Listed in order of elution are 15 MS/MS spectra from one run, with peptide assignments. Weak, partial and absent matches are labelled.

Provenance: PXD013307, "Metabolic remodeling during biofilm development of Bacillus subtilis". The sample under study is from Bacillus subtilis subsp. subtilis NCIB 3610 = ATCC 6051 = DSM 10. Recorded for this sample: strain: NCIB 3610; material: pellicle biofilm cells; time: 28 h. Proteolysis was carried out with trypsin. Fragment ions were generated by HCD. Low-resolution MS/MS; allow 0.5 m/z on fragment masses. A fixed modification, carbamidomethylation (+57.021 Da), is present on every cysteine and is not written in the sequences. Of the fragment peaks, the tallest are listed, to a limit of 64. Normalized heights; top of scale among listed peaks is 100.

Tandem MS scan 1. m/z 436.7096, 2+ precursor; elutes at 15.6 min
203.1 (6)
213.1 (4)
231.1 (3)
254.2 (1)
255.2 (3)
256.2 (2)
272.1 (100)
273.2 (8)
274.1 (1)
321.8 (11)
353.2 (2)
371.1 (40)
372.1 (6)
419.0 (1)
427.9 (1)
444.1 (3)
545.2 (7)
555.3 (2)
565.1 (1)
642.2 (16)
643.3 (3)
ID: ETPTGDPR
P(correct): 0.99
Molecular formula: C35H57N11O15 | Intensity explained: 70% | Bonds covered: 4 of 7 | Taxon: Bacillus subtilis
Peak labels: y2 at 272.1, y6 at 642.2, y6^2 at 321.8, y5 at 545.2, a2 at 203.1, b2-H2O at 213.1, y4 at 444.1, y6 iso1 at 643.3, b2 at 231.1, y2-NH3 at 255.2

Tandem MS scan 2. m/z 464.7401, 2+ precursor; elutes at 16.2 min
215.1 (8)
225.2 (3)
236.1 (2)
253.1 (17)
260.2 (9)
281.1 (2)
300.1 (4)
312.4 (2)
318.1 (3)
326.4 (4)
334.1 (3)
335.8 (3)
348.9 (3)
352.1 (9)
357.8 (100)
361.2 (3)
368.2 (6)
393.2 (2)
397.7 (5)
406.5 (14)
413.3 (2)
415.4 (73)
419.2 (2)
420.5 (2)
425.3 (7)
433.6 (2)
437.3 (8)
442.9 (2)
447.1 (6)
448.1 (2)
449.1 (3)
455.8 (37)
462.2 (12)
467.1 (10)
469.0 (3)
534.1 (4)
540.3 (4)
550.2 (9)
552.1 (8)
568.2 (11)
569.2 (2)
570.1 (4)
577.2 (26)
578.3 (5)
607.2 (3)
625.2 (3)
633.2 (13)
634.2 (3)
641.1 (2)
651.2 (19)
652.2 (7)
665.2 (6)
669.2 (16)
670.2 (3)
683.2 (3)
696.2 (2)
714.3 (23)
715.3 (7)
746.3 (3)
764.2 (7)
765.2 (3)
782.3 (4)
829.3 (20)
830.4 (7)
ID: VDHDTTIK
P(correct): 0.99
Molecular formula: C39H65N11O15 | Intensity explained: 73% | Bonds covered: 7 of 7 | Taxon: Bacillus subtilis
Peak labels: y6^2 at 357.8, y7^2 at 415.4, precursor-H2O^2 at 455.8, y5 at 577.2, y6 at 714.3, y7 at 829.3, b6-H2O at 651.2, b6 at 669.2, y4 at 462.2, b5 at 568.2, b4 at 467.1, b3 at 352.1, y2 at 260.2, b5-H2O at 550.2, b2 at 215.1, b7-H2O at 764.2, y6 iso1 at 715.3, y7 iso1 at 830.4, b6-H2O iso1 at 652.2, y5 iso1 at 578.3, b7 at 782.3, y3 at 361.2, b6 iso1 at 670.2, b4-H2O at 449.1, b7-H2O iso1 at 765.2, b3-H2O at 334.1, b5 iso1 at 569.2

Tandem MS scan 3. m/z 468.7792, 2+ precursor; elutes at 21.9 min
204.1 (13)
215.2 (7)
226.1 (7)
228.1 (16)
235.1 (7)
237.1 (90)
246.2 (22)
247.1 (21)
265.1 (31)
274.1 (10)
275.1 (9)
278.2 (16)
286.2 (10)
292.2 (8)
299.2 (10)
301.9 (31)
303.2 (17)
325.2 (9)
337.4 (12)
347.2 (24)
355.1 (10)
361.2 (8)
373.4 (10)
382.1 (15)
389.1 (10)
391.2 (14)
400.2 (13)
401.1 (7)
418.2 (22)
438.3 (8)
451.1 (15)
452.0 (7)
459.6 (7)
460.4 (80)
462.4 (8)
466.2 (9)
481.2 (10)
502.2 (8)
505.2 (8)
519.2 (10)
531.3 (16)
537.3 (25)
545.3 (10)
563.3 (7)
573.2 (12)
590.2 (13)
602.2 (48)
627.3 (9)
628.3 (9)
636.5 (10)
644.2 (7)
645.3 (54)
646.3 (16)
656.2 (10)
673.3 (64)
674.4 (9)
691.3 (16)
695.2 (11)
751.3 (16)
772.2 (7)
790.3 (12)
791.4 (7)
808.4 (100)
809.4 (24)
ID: KYNLATVK
P(correct): 0.99
Molecular formula: C43H73N11O12 | Intensity explained: 44% | Bonds covered: 7 of 7 | Taxon: Bacillus subtilis
Peak labels: y7 at 808.4, b6-H2O at 673.3, y6 at 645.3, y3 at 347.2, y7 iso1 at 809.4, y4 at 418.2, y2 at 246.2, b6 at 691.3, y5 at 531.3, y6 iso1 at 646.3, y2-H2O at 228.1, b5 at 590.2, y4-H2O at 400.2, b7 at 790.3, b5-NH3 at 573.2, b4 at 519.2, b2-H2O at 274.1, b3-NH3 at 389.1, y6-NH3 at 628.3, b6-H2O iso1 at 674.4, y6-H2O at 627.3, b4-NH3 at 502.2, b2 at 292.2, precursor-H2O^2 at 459.6, b7-H2O at 772.2

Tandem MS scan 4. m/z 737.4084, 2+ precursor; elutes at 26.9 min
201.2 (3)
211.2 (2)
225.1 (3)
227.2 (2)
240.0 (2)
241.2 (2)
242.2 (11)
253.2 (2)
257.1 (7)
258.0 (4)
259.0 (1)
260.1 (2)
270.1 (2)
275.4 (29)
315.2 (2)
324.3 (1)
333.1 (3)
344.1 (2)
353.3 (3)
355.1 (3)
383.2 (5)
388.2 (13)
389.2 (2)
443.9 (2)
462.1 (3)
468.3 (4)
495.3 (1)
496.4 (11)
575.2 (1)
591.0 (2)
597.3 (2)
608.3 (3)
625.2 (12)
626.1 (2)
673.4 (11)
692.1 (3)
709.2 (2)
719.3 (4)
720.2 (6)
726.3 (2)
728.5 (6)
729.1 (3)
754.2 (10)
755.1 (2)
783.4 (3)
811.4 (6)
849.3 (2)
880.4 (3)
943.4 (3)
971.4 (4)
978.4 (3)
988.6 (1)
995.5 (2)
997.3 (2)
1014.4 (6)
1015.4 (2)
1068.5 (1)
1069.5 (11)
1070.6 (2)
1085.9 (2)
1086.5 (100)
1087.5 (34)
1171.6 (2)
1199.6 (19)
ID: RLLIEEGCDIKK
P(correct): 0.99
Molecular formula: C63H112N18O20S | Intensity explained: 71% | Bonds covered: 8 of 11 | Taxon: Bacillus subtilis
Peak labels: b9 at 1086.5, b9 iso1 at 1087.5, b10 at 1199.6, y3 at 388.2, b5 at 625.2, b4 at 496.4, b9-NH3 at 1069.5, a2 at 242.2, b6 at 754.2, y2-H2O at 257.1, b7 at 811.4, precursor-H2O^2 at 728.5, y6 at 720.2, b3 at 383.2, a4 at 468.3, b8 at 971.4, b5-NH3 at 608.3, y8 at 978.4, a8 at 943.4, a7 at 783.4, a3 at 355.1, b6 iso1 at 755.1, a5 at 597.3, y3 iso1 at 389.2, b5 iso1 at 626.1, b9-NH3 iso1 at 1070.6, b9-H2O at 1068.5

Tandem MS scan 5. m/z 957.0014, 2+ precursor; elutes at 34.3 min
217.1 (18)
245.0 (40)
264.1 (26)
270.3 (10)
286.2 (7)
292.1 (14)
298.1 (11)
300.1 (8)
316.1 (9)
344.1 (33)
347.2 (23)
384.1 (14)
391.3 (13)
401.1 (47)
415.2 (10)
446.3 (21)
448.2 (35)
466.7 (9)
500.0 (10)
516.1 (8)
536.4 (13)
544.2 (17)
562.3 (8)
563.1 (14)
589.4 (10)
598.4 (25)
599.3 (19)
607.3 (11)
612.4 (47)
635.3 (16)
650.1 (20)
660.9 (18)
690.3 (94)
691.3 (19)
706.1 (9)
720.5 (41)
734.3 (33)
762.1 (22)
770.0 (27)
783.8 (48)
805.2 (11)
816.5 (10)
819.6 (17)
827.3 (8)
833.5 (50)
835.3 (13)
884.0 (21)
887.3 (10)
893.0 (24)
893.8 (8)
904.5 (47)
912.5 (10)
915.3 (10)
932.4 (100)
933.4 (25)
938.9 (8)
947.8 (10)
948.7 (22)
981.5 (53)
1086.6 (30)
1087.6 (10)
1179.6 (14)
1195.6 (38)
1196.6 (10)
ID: REDVVYAVPGHPFVAEK
P(correct): 0.99
Molecular formula: C88H133N23O25 | Intensity explained: 48% | Bonds covered: 11 of 16 | Taxon: Bacillus subtilis
Peak labels: b8 at 932.4, y6 at 690.3, y9 at 981.5, b7 at 833.5, b14^2 at 783.8, b11^2 at 612.4, b3 at 401.1, a6 or b13^2 at 734.3, b10 at 1086.6, b8 iso1 at 933.4, y3 at 347.2, y4 at 446.3, b5 at 599.3, y6 iso1 at 691.3, b12^2 at 660.9, b15^2 at 819.6, b3-NH3 at 384.1, b10 iso1 at 1087.6, y7 at 827.3, b2 at 286.2

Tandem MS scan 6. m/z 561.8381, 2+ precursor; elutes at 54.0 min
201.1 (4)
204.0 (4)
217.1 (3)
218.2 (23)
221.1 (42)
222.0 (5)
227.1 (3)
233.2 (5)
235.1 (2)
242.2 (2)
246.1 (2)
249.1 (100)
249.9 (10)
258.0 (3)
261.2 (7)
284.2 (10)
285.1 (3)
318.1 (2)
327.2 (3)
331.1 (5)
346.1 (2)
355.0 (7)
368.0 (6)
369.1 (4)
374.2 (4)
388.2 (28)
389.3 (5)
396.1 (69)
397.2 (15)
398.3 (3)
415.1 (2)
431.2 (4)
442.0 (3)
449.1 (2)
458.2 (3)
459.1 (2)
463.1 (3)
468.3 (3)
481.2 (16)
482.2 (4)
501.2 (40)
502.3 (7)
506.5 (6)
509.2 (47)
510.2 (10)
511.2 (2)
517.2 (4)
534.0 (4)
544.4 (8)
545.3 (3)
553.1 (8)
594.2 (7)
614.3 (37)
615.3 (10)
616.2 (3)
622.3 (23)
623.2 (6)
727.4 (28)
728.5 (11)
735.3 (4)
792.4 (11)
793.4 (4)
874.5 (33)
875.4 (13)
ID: [-17.0265]-QHFLILGLAK
P(correct): 0.99
Molecular formula: C55H87N13O12 | Intensity explained: 80% | Bonds covered: 7 of 9 | Taxon: Bacillus subtilis
Peak labels: b2 at 249.1, b3 at 396.1, b4 at 509.2, a2 at 221.1, y5 at 501.2, y6 at 614.3, y8 at 874.5, y4 at 388.2, y7 at 727.4, y2 at 218.2, b5 at 622.3, a4 at 481.2, b3 iso1 at 397.2, y8 iso1 at 875.4, y7 iso1 at 728.5, b7 at 792.4, y6 iso1 at 615.3, b4 iso1 at 510.2, a5 at 594.2, y5 iso1 at 502.3, b5 iso1 at 623.2, y4 iso1 at 389.3, y3 at 331.1, b7 iso1 at 793.4, y2-NH3 at 201.1, b6 at 735.3

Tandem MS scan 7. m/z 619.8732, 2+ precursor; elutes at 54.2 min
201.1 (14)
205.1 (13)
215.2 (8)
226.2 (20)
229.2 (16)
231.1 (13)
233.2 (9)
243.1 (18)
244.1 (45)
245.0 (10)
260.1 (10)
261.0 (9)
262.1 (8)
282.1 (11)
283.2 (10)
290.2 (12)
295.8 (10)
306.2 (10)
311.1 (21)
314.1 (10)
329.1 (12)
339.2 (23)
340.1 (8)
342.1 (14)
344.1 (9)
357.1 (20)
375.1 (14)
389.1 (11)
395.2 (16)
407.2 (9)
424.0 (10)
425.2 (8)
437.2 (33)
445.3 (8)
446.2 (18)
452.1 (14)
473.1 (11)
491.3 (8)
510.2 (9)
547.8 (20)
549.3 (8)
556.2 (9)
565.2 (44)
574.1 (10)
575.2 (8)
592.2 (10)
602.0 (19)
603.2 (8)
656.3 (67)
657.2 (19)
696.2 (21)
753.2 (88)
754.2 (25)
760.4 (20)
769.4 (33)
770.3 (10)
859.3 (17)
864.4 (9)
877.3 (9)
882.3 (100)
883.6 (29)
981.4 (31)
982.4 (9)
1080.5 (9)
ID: ENILLPLALDK
P(correct): 0.99
Molecular formula: C57H99N13O17 | Intensity explained: 38% | Bonds covered: 7 of 10 | Taxon: Bacillus subtilis
Peak labels: y8 at 882.3, y6 at 656.3, b2 at 244.1, b5-H2O at 565.2, y7 at 769.4, b3-H2O at 339.2, b3 at 357.1, y6 iso1 at 657.2, y4 at 446.2, b4-H2O at 452.1, y3 at 375.1, a3 at 329.1, y7 iso1 at 770.3, b8 at 864.4, y2 at 262.1

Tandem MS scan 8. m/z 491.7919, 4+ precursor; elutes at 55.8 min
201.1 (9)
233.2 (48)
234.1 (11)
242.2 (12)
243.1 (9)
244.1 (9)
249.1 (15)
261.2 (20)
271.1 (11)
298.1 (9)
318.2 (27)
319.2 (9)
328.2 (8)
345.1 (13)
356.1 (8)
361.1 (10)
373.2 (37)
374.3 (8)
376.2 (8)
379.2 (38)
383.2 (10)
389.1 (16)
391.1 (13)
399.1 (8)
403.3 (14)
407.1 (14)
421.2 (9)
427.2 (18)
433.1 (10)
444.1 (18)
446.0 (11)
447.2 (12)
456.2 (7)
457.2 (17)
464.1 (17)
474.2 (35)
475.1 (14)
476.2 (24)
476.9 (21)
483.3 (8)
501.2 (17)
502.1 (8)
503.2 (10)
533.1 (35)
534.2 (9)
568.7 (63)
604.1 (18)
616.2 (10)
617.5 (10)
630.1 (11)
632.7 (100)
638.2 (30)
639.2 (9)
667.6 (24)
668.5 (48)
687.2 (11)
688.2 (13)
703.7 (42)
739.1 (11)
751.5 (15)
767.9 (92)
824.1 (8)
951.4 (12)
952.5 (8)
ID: GIFLGAAAGAALSLLHKPTR
P(correct): 0.99
Molecular formula: C90H150N26O23 | Intensity explained: 50% | Bonds covered: 13 of 19 | Taxon: Bacillus subtilis
Peak labels: y12^2 at 632.7, y16^2 at 767.9, y10^2 at 568.7, y14^2 at 703.7, y10^3 at 379.2, y3 at 373.2, y9^2 at 533.1, y5 at 638.2, b3 at 318.2, y11^2 at 604.1, y4 at 501.2, y6 at 751.5, a4 or y11^3 at 403.3, y8 at 951.4, y15^2 at 739.1, y5 iso1 at 639.2, y17^2 at 824.1, y4-H2O at 483.3, y6^2 at 376.2, y3-NH3 at 356.1, y8 iso1 at 952.5, y3 iso1 at 374.3

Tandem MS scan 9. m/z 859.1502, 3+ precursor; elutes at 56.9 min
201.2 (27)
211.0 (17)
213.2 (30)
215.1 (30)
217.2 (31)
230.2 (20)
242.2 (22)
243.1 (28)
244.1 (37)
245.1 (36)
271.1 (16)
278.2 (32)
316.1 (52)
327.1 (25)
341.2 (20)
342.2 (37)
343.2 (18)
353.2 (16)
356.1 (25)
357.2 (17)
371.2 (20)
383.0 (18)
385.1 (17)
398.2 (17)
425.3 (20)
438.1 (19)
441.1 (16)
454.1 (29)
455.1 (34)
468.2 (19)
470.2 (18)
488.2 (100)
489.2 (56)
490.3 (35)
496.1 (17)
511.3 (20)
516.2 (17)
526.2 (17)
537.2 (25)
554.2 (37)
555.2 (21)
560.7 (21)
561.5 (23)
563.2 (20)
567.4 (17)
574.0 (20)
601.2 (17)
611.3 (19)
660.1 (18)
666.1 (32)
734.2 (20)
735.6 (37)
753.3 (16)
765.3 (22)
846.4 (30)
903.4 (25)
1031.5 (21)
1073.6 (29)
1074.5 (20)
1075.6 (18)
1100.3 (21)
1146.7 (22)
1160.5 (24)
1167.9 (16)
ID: LVNAGVPVGNQAVVLAGINDSVPIMK
P(correct): 0.90
Molecular formula: C114H195N31O34S | Intensity explained: 27% | Bonds covered: 10 of 25
Peak labels: y4 at 488.2, b6 at 554.2, b5 at 455.1, y2 at 278.2, b2 at 213.2, y10 at 1073.6, y8 at 903.4, b3 at 327.1, b6-NH3 or y10^2 at 537.2, b11-H2O at 1031.5, y10 iso1 at 1074.5, y4-H2O at 470.2, b14^2 at 660.1, b4 at 398.2

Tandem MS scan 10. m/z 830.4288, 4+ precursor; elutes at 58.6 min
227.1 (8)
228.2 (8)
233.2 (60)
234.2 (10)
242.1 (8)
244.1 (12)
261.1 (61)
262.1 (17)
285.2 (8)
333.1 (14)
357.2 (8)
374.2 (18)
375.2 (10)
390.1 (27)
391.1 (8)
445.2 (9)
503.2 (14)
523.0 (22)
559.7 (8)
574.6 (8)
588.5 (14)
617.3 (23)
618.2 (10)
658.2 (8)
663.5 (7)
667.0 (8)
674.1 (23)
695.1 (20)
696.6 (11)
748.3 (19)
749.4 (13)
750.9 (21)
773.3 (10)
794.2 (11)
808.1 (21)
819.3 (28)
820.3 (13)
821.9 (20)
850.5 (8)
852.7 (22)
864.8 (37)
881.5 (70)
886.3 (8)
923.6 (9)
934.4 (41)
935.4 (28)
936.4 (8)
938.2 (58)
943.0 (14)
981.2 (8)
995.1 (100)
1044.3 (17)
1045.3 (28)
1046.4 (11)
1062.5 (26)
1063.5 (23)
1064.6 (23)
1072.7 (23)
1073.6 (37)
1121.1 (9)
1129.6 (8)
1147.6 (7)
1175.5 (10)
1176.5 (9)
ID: IFLAGDAAHIHFPAGGQGLNVGLQDAMNLGWK
P(correct): 0.90
Molecular formula: C151H228N42O41S | Intensity explained: 37% | Bonds covered: 13 of 31 | Taxon: Bacillus subtilis
Peak labels: b2 at 261.1, a2 at 233.2, y8 at 934.4, y8 iso1 at 935.4, y7 at 819.3, y3 at 390.1, y9 at 1062.5, b22^2 at 1072.7, y5 or b6 at 617.3, y6 at 748.3, b3 at 374.2, b21^2 at 1044.3, y4 at 503.2, y2 at 333.1, y7 iso1 at 820.3, y10 at 1175.5, y10 iso1 at 1176.5, b4 at 445.2, y3 iso1 at 391.1, b3-NH3 at 357.2, b20^3 at 663.5

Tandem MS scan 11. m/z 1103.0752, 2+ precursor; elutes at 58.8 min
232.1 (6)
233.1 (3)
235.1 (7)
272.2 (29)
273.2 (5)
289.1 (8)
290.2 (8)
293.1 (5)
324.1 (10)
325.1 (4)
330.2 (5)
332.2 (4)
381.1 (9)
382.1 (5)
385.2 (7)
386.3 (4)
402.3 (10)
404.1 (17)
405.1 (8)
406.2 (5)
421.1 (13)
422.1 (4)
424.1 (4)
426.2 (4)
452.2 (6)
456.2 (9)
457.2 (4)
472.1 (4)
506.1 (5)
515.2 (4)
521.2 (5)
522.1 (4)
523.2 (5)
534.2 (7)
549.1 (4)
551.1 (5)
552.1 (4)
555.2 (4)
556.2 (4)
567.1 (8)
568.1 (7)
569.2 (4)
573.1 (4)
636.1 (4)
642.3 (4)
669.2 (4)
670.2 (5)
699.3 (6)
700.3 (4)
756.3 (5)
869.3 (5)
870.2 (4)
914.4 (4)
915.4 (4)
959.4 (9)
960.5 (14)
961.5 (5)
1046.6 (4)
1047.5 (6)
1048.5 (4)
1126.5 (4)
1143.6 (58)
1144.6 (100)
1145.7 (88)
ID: YEQLVDSLGDTDIQLLGIGR
P(correct): 0.90
Molecular formula: C96H157N25O34 | Intensity explained: 12% | Bonds covered: 6 of 19 | Taxon: Bacillus subtilis
Peak labels: b3-NH3 at 404.1, b3 at 421.1, y4 at 402.3, b4 at 534.2, y4-NH3 at 385.2, y2 at 232.1, b2 at 293.1, y5 at 515.2, b3 iso1 at 422.1

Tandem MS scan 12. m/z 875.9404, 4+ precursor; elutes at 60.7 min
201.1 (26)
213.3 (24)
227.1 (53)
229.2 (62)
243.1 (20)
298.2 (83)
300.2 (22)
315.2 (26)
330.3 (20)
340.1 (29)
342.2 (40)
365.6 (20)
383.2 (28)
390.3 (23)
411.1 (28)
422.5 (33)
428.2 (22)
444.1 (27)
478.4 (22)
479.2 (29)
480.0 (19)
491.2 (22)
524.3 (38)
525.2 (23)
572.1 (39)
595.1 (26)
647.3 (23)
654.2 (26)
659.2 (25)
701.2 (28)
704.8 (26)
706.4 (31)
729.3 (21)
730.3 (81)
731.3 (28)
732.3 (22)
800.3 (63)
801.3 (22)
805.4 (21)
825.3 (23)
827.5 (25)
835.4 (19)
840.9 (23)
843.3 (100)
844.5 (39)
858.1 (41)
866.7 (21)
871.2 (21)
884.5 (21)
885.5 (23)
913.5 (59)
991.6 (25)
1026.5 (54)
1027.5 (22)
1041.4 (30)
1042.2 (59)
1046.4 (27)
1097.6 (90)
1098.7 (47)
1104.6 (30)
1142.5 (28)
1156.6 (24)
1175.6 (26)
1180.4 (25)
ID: HTAAYDALIADYLTDVVGEKEPEQFTVTFEK
P(correct): 0.80
Next best: HTAAYDALIADYLTNVVGEKEPEQFTVTFEK picked at isotope +1 (0.10)
The fragments do not clearly separate these candidates.
Peak labels, assuming the first: b8 at 843.3, b7 at 730.3, y18^2 at 1042.2, b11^2 at 572.1, y4 at 524.3, b8^2 at 422.5, b7 iso1 at 731.3, b11 at 1142.5, y20^2 at 1180.4, b6 at 659.2, y17^2 at 991.6, b8-H2O at 825.3, y15^2 at 884.5, b6^2 at 330.3, b7^2 at 365.6

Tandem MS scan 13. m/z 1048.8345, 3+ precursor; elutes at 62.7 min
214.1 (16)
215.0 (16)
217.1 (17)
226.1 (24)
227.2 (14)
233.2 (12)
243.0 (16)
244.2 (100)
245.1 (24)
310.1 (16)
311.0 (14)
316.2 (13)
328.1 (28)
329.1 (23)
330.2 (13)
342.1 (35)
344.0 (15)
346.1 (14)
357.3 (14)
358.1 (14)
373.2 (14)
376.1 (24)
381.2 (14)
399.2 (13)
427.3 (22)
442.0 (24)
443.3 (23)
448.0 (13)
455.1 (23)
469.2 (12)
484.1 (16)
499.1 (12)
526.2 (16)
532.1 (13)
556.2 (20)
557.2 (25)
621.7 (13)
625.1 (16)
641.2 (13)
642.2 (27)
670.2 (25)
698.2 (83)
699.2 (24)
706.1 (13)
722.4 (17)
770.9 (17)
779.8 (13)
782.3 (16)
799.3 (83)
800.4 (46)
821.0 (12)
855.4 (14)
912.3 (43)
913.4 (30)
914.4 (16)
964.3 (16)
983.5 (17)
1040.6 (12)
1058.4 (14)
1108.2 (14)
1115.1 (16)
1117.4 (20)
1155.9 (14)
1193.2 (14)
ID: FGVGPVIENGFYYDVEMDEAITPEDLPK
P(correct): 0.90
Molecular formula: C144H210N30O47S | Intensity explained: 36% | Bonds covered: 8 of 27 | Taxon: Bacillus subtilis
Peak labels: y2 at 244.2, y7 or b8 at 799.3, y6 at 698.2, y8 at 912.3, a7 at 642.2, b7 at 670.2, b6 at 557.2, y2-H2O at 226.1, y6 iso1 at 699.2, b11 at 1117.4, b14-H2O^2 at 770.9, y9 at 983.5, b14^2 at 779.8

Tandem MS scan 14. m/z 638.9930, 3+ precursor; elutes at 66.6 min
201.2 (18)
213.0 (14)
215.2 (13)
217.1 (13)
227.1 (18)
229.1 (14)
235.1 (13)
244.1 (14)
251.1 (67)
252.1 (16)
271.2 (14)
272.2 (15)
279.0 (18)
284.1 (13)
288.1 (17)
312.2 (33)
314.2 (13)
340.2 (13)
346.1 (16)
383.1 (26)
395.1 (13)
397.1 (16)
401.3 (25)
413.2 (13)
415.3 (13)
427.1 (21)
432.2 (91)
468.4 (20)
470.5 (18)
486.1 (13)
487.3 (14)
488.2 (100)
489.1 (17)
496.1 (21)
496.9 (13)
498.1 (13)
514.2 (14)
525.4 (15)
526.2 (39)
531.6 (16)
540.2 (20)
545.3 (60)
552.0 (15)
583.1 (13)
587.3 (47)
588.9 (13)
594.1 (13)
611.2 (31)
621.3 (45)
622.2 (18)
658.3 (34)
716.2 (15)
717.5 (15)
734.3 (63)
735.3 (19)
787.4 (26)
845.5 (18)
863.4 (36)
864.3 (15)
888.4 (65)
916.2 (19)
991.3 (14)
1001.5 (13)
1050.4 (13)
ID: DYGPFSVSAQEFVSILR
P(correct): 0.99
Molecular formula: C88H131N21O27 | Intensity explained: 36% | Bonds covered: 8 of 16 | Taxon: Bacillus subtilis
Peak labels: y4 at 488.2, y7^2 at 432.2, a2 at 251.1, y6 at 734.3, y5 at 587.3, y7 at 863.4, y3 at 401.3, b8^2 at 427.1, y6 iso1 at 735.3, b2 at 279.0, y3^2 at 201.2, y4 iso1 at 489.1, y2 at 288.1, y7 iso1 at 864.3

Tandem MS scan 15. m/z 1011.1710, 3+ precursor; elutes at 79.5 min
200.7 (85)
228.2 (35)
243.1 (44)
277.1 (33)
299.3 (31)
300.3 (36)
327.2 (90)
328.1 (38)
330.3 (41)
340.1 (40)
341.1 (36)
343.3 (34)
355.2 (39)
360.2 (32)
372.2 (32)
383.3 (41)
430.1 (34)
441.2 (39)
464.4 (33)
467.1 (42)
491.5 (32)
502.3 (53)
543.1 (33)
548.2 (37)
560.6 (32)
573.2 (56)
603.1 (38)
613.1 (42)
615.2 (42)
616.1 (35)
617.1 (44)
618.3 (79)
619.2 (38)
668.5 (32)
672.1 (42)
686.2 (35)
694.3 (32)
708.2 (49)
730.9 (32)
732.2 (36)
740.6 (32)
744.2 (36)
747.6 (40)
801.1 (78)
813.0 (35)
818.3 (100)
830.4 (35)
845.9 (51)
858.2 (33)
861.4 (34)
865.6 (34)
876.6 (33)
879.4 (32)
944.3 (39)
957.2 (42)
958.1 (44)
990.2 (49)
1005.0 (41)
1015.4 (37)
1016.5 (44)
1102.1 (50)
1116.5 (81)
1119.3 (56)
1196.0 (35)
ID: APGDFELQEQIIQMESVTAEEIADVIR
P(correct): 0.90
Molecular formula: C131H211N33O47S | Intensity explained: 20% | Bonds covered: 11 of 26 | Taxon: Bacillus subtilis
Peak labels: y10 at 1116.5, b14^2 at 801.1, y5 at 573.2, y4 at 502.3, y15^2 at 845.9, b6 at 617.1, y8 at 944.3, y9 at 1015.4, y6 at 686.2, b15^2 at 865.6, b8 at 858.2